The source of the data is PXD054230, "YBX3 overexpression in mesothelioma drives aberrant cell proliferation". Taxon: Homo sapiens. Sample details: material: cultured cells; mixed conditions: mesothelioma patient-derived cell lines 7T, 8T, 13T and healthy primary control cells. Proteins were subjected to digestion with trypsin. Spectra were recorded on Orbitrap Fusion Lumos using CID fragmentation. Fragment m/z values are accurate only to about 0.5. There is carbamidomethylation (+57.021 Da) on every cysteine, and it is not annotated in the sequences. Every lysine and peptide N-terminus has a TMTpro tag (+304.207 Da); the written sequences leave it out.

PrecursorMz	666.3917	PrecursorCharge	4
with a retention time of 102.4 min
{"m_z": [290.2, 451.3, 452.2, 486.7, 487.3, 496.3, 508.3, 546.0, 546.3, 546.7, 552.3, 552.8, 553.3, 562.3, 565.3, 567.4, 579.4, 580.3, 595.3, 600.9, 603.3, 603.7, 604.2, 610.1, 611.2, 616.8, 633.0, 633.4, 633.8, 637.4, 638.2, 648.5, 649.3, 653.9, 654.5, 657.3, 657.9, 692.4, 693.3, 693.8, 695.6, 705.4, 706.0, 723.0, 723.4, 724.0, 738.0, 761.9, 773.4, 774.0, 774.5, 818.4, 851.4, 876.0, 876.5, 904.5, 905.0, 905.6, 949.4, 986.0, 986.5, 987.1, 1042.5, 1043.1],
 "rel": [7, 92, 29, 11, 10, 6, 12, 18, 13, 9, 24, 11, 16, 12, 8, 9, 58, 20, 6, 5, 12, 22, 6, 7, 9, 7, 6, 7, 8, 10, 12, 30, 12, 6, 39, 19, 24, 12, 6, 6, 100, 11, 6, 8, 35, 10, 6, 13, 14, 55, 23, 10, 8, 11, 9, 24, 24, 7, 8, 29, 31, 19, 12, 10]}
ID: TKEEALELIN[Deamidated]GYIQK - 98%
Chemical formula: C102[13C]21H203N21[15N]6O36 | Theoretical neutral mass: 2661.5411 Da | Share of listed intensity explained: 28% | Cleavages seen: 7 of 14 | Protein: Peptidyl-prolyl cis-trans isomerase NIMA-interacting 1 (PIN1, Q13526) | Residues whose order the peaks leave open: T1-E7, G11-Y12
Annotated peaks:
ion	m/z
y2 2+	290.2
y1	451.3
y1 isotope	452.2
y2	579.4
y2 isotope	580.3
y3	692.4
y3 isotope	693.3
b7 2+	705.4
b8 2+	761.9
b9 2+	818.4
b10 2+	876.0
b12 2+	986.5
b13 2+	1042.5